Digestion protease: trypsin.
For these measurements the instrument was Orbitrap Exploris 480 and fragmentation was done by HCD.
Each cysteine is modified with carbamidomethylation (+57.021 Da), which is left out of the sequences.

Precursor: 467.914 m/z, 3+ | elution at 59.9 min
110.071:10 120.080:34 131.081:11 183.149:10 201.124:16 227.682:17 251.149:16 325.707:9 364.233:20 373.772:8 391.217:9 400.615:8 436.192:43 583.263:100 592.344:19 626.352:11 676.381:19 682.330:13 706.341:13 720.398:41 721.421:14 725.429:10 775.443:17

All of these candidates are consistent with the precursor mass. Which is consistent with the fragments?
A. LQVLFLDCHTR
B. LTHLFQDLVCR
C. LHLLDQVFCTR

It is C, LHLLDQVFCTR. Matches among the b and y ions: 0 for A, 0 for B and 7 for C.

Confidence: 0.99
Peak identities: 110.071 Imm-H, 120.080 Imm-F, 251.149 b2, 364.233 b3, 436.192 y3, 583.263 y4, 592.344 b5, 682.330 y5, 720.398 b6